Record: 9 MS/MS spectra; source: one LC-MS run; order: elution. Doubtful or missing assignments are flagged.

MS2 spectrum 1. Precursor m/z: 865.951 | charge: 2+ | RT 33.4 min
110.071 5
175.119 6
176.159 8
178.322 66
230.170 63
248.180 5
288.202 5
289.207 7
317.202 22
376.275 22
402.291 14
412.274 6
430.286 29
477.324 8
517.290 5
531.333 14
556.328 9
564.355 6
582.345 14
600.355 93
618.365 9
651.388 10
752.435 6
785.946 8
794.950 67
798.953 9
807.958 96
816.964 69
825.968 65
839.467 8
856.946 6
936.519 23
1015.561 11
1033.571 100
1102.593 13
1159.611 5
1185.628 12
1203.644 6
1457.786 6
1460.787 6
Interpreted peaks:
  376.28 y1
  477.32 y2
  564.36 y3
  651.39 y4
  752.44 y5
  839.47 y6
  936.52 y7
  1033.57 y8
  517.29 y8++
  317.20 b1
  430.29 b2
  531.33 b3
  1015.56 y8-H2O
  1102.59 y9-H3PO4
  1203.64 y10-H3PO4
  412.27 b2-H2O
  600.36 b4-H3PO4
  289.21 a1
  402.29 a2
  816.96 precursor-H3PO4++
  856.95 precursor-H2O++
  230.17 tag ion
Leading candidate: [TMT6plex]-SITS[Phospho]PPSTSSTK[TMT6plex]
Estimated confidence: 0.99
Monoisotopic mass: 1729.8905 Da
Source protein: Nuclear factor 1 X-type (Nfix, P70257)
Protein's organism: Mus musculus

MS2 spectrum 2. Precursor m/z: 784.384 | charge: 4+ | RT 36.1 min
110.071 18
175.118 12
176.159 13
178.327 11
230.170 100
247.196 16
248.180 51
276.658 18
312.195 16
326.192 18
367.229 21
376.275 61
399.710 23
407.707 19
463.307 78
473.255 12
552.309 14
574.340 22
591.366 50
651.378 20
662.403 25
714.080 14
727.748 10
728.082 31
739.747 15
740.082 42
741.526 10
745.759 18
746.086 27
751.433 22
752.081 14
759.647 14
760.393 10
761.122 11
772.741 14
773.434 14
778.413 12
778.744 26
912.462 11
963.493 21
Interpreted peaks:
  376.28 y1
  463.31 y2
  591.37 y3
  662.40 y4
  963.49 y7
  367.23 b1
  552.31 b3
  276.66 b3++
  651.38 b4
  326.19 b4++
  399.71 b5++
  574.34 y3-NH3
  773.43 y5-H2O
  110.07 Imm-H
  230.17 tag ion
Leading candidate: [TMT6plex]-HQGVM[Oxidation]VGMGQK[TMT6plex]DS[Phospho]YVGDEAQSK[TMT6plex]
Estimated confidence: 0.55
Alternatives: [TMT6plex]-HQGVM[Oxidation]VGMGQK[TMT6plex]DSY[Phospho]VGDEAQSK[TMT6plex] (confidence 0.30); [TMT6plex]-HQGVMVGM[Oxidation]GQK[TMT6plex]DS[Phospho]YVGDEAQSK[TMT6plex] (confidence 0.05)

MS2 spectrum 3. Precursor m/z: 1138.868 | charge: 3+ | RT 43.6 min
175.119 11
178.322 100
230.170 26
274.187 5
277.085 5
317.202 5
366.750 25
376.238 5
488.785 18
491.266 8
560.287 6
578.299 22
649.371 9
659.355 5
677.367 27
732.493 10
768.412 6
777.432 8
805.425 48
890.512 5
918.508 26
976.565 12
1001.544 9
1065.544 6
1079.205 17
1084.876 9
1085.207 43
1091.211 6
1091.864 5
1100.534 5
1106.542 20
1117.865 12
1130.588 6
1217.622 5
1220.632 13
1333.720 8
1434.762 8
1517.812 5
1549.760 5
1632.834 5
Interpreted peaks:
  175.12 y1
  274.19 y2
  732.49 y4
  366.75 y4++
  976.57 y6
  488.79 y6++
  1220.63 y8
  1333.72 y9
  1434.76 y10
  768.41 y11++
  317.20 b1
  491.27 b3
  578.30 b4
  677.37 b5
  805.43 b6
  918.51 b7
  1065.54 b8
  1517.81 y11-H2O
  1632.83 y12-NH3
  560.29 b4-H2O
  659.36 b5-H2O
  1001.54 b8-CH4SO
  1130.59 b9-CH4SO
  376.24 a2
  649.37 a5
  777.43 a6
  890.51 a7
  277.09 int M[Oxidation]E
  230.17 tag ion
Leading candidate: [TMT6plex]-SSSSVQLM[Oxidation]ES[Phospho]SESTNTTIEDEDTK[TMT6plex]VR
Estimated confidence: 0.35
Alternatives: [TMT6plex]-SSSSVQLM[Oxidation]ESS[Phospho]ESTNTTIEDEDTK[TMT6plex]VR (confidence 0.25); [TMT6plex]-SSSSVQLM[Oxidation]ESSES[Phospho]TNTTIEDEDTK[TMT6plex]VR (confidence 0.25); [TMT6plex]-SSSSVQLM[Oxidation]ESSEST[Phospho]NTTIEDEDTK[TMT6plex]VR (confidence 0.10)
Source protein: Isoform Alpha KAP of Calcium/calmodulin-dependent protein kinase type II subunit alpha (Camk2a, P11798-2)
Protein's organism: Mus musculus

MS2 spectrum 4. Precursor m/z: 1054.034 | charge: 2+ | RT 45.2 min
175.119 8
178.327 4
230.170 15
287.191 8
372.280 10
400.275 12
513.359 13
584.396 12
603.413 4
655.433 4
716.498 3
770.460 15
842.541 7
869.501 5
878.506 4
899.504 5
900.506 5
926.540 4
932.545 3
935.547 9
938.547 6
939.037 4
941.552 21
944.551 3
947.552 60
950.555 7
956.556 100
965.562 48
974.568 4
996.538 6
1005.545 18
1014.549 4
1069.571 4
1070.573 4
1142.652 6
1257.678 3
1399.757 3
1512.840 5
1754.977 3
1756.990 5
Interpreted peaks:
  175.12 y1
  603.41 y3
  716.50 y4
  287.19 b1
  400.28 b2
  513.36 b3
  584.40 b4
  655.43 b5
  770.46 b6
  899.50 b7
  842.54 y6-H3PO4
  1069.57 b9-H3PO4
  372.28 a2
  230.17 tag ion
  900.51 b7 isotope
  1070.57 b9-H3PO4 isotope
Leading candidate: [TMT6plex]-GILAADES[Phospho]TGS[Phospho]IAK[TMT6plex]R
Estimated confidence: 0.60
Alternatives: [TMT6plex]-GILAADEST[Phospho]GS[Phospho]IAK[TMT6plex]R (confidence 0.40)

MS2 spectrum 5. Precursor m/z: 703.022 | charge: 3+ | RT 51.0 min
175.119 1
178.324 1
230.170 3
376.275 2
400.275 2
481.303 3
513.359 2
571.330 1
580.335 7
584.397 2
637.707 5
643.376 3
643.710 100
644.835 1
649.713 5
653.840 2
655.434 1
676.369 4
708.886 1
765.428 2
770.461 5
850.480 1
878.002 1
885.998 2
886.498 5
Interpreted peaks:
  175.12 y1
  400.28 b2
  513.36 b3
  584.40 b4
  655.43 b5
  770.46 b6
  230.17 tag ion
Leading candidate: [TMT6plex]-GILAADES[Phospho]TGS[Phospho]IAK[TMT6plex]R
Estimated confidence: 0.45
Alternatives: [TMT6plex]-GILAADEST[Phospho]GS[Phospho]IAK[TMT6plex]R (confidence 0.20); [TMT6plex]-GILAADES[Phospho]T[Phospho]GSIAK[TMT6plex]R (confidence 0.20)

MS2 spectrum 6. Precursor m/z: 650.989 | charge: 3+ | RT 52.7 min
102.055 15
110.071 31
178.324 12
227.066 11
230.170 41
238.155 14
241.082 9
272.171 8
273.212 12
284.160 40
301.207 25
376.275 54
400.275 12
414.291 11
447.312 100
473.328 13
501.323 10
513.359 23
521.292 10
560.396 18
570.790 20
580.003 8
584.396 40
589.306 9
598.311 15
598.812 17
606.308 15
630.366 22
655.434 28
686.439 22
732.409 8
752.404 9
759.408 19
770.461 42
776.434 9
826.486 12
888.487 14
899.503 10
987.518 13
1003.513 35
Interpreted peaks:
  376.28 y1
  447.31 y2
  560.40 y3
  400.28 b2
  513.36 b3
  584.40 b4
  655.43 b5
  770.46 b6
  899.50 b7
  686.44 y5-H3PO4
  102.06 Imm-E
  230.17 tag ion
Leading candidate: [TMT6plex]-GILAADES[Phospho]TGS[Phospho]IAK[TMT6plex]
Estimated confidence: 0.60
Alternatives: [TMT6plex]-GILAADEST[Phospho]GS[Phospho]IAK[TMT6plex] (confidence 0.30); [TMT6plex]-GILAADES[Phospho]T[Phospho]GSIAK[TMT6plex] (confidence 0.10)

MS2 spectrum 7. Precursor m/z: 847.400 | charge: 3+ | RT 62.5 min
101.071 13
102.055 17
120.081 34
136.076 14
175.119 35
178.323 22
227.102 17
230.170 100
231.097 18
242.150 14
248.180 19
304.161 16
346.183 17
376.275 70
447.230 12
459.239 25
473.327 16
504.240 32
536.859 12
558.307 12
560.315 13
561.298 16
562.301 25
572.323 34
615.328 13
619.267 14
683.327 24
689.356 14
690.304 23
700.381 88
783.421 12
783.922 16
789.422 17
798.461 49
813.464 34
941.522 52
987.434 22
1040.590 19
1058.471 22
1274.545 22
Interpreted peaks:
  175.12 y1
  304.16 y2
  504.24 y4
  619.27 y5
  690.30 y6
  459.24 b2
  572.32 b3
  700.38 b4
  813.46 b5
  941.52 b6
  1040.59 b7
  987.43 y9-H3PO4
  1058.47 y10-H3PO4
  1274.55 y12-H3PO4
  242.15 int LQ
  101.07 Imm-Q
  102.06 Imm-E
  230.17 tag ion
Leading candidate: [TMT6plex]-NDLQLQVQSEADS[Phospho]LADAEER
Estimated confidence: 0.90
Monoisotopic mass: 2539.1642 Da

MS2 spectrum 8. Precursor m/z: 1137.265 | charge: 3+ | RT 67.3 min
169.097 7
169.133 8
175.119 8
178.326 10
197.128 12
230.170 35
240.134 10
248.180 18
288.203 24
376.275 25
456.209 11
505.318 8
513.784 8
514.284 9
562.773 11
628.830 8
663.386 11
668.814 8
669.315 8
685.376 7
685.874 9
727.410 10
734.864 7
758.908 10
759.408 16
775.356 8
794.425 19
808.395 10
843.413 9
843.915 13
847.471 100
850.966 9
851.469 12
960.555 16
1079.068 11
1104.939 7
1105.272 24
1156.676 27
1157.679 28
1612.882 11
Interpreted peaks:
  376.28 y1
  505.32 y2
  663.39 y4
  847.47 y6
  960.56 y7
  1156.68 y9
  562.77 b8++
  843.41 b13++
  513.78 b8-H3PO4++
  628.83 b10-H3PO4++
  668.81 b10-H2O++
  685.38 b11-H3PO4++
  758.91 b12-H3PO4++
  794.43 b13-H3PO4++
  850.97 b14-H3PO4++
  169.10 int PA
  169.13 int PV-CO
  197.13 int PV
  240.13 int PAA
  456.21 int PAASE
  230.17 tag ion
  514.28 b8-H3PO4++ isotope
  669.32 b10-H2O++ isotope
  685.87 b11-H3PO4++ isotope
  759.41 b12-H3PO4++ isotope
  843.92 b13++ isotope
  851.47 b14-H3PO4++ isotope
  1157.68 y9 isotope
Leading candidate: [TMT6plex]-RRGSGS[Phospho]VDETLFALPAASEPVIPSSAEK[TMT6plex]
Estimated confidence: 0.55
Alternatives: [TMT6plex]-RRGS[Phospho]GSVDETLFALPAASEPVIPSSAEK[TMT6plex] (confidence 0.35)
Source protein: Reticulon-4 (Rtn4, Q99P72)
Protein's organism: Mus musculus

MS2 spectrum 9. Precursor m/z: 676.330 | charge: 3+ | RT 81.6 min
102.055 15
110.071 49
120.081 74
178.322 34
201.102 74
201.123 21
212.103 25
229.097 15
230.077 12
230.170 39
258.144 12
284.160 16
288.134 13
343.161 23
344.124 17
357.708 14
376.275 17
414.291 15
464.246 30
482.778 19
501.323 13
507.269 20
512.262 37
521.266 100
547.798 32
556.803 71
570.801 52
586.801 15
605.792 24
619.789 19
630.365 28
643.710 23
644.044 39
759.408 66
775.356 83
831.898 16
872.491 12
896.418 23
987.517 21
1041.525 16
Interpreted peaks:
  414.29 b2
  501.32 b3
  630.37 b4
  759.41 b5
  872.49 b6
  987.52 b7
  201.12 y2-H3PO4
  102.06 Imm-E
  230.17 tag ion
Leading candidate: [TMT6plex]-AISEELDNALNDITS[Phospho]L
Estimated confidence: 0.55
Alternatives: [TMT6plex]-AISEELDNALNDIT[Phospho]SL (confidence 0.30)
Source protein: Tropomyosin beta chain (Tpm2, P58774)
Protein's organism: Mus musculus

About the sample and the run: Taxon: Mus musculus. Sample details: strain: C57BL/6J; material: quadriceps muscle; extract: TiO2 phosphopeptide enrichment (acetyl-lysine flow-through); sex: female; mixed groups: young, aged, aged + Corylin, pooled reference. Protein cleavage by trypsin. Instrument of acquisition: Orbitrap Fusion Lumos.